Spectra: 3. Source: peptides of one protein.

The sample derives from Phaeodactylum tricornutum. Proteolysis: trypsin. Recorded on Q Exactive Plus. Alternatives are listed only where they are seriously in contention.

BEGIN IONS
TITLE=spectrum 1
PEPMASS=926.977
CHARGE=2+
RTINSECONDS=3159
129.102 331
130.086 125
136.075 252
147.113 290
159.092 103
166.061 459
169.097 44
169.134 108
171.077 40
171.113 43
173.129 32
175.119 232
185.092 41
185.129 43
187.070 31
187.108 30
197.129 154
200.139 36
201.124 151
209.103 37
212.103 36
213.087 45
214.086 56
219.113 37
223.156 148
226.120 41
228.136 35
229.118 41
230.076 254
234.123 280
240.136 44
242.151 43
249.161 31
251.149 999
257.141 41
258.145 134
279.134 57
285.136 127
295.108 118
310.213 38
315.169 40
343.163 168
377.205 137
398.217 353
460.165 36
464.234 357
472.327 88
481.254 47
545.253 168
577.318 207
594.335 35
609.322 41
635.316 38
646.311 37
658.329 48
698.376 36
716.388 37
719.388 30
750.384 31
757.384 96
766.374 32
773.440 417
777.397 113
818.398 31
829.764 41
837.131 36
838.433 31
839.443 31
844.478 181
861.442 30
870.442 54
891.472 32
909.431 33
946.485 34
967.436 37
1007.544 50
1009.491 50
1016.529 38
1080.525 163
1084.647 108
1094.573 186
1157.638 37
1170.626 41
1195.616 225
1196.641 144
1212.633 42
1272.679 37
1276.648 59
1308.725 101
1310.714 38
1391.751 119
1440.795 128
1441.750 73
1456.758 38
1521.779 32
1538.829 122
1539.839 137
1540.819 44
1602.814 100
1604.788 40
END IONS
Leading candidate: IHFM(ox)LTSYAPVISTEK
Estimated confidence: 99%
Runners-up: nothing close
Peak assignments: 129.102 is y(1)-H2O; 130.086 is y(1)-NH3; 136.075 is imm Y; 147.113 is y(1); 169.097 is AP internal; 169.134 is PV-CO internal; 173.129 is IS-CO internal; 197.129 is PV internal; 201.124 is IS internal; 223.156 is a(2); 251.149 is b(2); 257.141 is HF-CO internal; 258.145 is y(2)-H2O; 285.136 is HF internal; 310.213 is PVI internal; 377.205 is y(3); 398.217 is b(3); 464.234 is y(4); 481.254 is b(4)-CH4SO; 545.253 is b(4); 577.318 is y(5); 658.329 is b(5); 773.440 is y(7); 838.433 is y(15)-CH4SO++; 844.478 is y(8); 861.442 is y(15)-H2O++; 870.442 is y(15)++; 1007.544 is y(9); 1009.491 is b(8); 1080.525 is b(9); 1094.573 is y(10); 1195.616 is y(11); 1212.633 is b(11)-CH4SO; 1276.648 is b(11); 1308.725 is y(12); 1391.751 is y(13)-CH4SO; 1602.814 is y(14)

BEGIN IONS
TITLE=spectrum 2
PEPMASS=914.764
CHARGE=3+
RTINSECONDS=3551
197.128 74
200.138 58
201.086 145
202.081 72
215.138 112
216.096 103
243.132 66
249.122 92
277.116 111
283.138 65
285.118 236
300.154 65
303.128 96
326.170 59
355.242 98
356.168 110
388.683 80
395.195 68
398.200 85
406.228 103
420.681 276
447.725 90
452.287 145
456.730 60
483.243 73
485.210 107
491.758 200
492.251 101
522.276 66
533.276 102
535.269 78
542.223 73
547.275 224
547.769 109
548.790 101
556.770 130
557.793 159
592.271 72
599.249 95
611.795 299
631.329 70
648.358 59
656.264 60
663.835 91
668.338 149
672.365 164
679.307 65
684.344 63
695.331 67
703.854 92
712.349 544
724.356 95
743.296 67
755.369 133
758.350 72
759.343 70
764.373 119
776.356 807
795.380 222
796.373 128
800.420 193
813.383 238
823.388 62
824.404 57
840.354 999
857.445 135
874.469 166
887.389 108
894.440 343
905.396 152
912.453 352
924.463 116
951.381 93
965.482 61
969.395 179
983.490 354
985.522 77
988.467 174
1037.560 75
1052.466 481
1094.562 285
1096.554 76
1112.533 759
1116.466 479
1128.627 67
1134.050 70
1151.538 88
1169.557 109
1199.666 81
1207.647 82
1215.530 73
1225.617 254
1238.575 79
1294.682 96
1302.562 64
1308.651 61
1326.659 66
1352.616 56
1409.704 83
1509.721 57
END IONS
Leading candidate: AFHENLTVAEITNSVFEPSNM(ox)M(ox)TK
Estimated confidence: 99%
Runners-up: nothing close
Peak assignments: 197.128 is LT-H2O internal; 201.086 is AE internal; 202.081 is NS internal; 215.138 is LT internal; 216.096 is TN internal; 243.132 is EI internal; 249.122 is FE-CO internal; 277.116 is FE internal; 285.118 is TNS-H2O internal; 300.154 is VAE internal; 303.128 is TNS internal; 356.168 is b(3); 388.683 is y(7)-CH4SO++; 395.195 is y(3); 420.681 is y(7)++; 447.725 is b(8)-H2O++; 456.730 is b(8)++; 483.243 is b(9)-H2O++; 485.210 is b(4); 492.251 is b(9)++; 542.223 is y(4); 547.769 is b(10)-H2O++; 556.770 is b(10)++; 592.271 is y(5)-CH4SO; 599.249 is b(5); 656.264 is y(5); 663.835 is b(12)++; 679.307 is y(6)-CH4SO; 743.296 is y(6); 755.369 is b(14)-H2O++; 764.373 is b(14)++; 776.356 is y(7)-CH4SO; 795.380 is b(7)-H2O; 796.373 is y(21)+++; 813.383 is b(7); 840.354 is y(7); 894.440 is b(8)-H2O; 905.396 is y(8)-CH4SO; 912.453 is b(8); 951.381 is y(8)-H2O; 965.482 is b(9)-H2O; 969.395 is y(8); 983.490 is b(9); 1052.466 is y(9)-CH4SO; 1112.533 is b(10); 1116.466 is y(9); 1151.538 is y(10)-CH4SO; 1215.530 is y(10); 1225.617 is b(11); 1302.562 is y(11); 1308.651 is b(12)-H2O; 1326.659 is b(12); 1352.616 is y(12)-CH4SO; 1509.721 is b(14)-H2O
Likely interfering peptide: RVVSTEQGKEFADSLGIEFLETSAK [z=3] - 355.242 is b(3); 406.228 is y(4); 535.269 is y(5); 648.358 is y(6); 672.365 is b(6); 800.420 is b(7); 857.445 is b(8); 924.463 is y(8); 1094.562 is y(10); 1207.647 is y(11); 1294.682 is y(12); 1409.704 is y(13)

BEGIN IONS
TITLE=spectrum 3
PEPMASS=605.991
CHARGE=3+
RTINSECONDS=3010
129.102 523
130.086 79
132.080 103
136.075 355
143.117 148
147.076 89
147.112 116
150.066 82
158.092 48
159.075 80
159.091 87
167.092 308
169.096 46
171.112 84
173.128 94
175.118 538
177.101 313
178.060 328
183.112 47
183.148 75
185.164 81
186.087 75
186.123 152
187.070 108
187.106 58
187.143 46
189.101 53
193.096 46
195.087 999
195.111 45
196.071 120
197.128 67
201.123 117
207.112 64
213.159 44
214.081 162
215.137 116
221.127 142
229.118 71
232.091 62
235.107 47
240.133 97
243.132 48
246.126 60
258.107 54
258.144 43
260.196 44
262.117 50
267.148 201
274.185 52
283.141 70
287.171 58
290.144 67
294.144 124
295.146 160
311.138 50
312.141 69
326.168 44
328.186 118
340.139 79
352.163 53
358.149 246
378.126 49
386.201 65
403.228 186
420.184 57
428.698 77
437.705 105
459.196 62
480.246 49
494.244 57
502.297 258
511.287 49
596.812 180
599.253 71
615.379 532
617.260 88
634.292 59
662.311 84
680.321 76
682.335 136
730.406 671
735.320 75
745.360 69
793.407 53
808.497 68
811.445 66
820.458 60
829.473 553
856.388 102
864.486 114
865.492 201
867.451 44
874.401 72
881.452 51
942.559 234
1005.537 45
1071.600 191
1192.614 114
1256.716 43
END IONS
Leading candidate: GHYTTGKEIVDLVLDR
Estimated confidence: 99%
Runners-up: nothing close
Peak assignments: 136.075 is imm Y; 158.092 is y(1)-NH3; 159.075 is TG internal; 167.092 is a(2); 175.118 is y(1); 185.164 is IV-CO internal; 186.123 is GK internal; 195.087 is b(2); 201.123 is DL-CO internal; 213.159 is IV internal; 215.137 is EI-CO internal; 229.118 is DL internal; 240.133 is KE-H2O internal; 243.132 is EI internal; 258.144 is KE internal; 287.171 is TGK internal; 290.144 is y(2); 328.186 is IVD internal; 340.139 is b(3)-H2O; 358.149 is b(3); 386.201 is y(3)-NH3; 403.228 is y(3); 428.698 is b(8)-H2O++; 437.705 is b(8)++; 459.196 is b(4); 494.244 is b(9)++; 502.297 is y(4); 599.253 is b(6)-H2O; 615.379 is y(5); 617.260 is b(6); 730.406 is y(6); 745.360 is b(7); 811.445 is y(14)++; 829.473 is y(7); 856.388 is b(8)-H2O; 874.401 is b(8); 942.559 is y(8); 1071.600 is y(9); 1256.716 is y(11)

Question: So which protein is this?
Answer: Tubulin alpha chain (Q5G916).

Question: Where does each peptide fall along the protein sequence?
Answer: GHYTTGKEIVDLVLDR (106-121), IHFMLTSYAPVISTEK (265-280), AFHENLTVAEITNSVFEPSNMMTK (281-304).

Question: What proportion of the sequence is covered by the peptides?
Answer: A total of 56 of 376 residues (15%).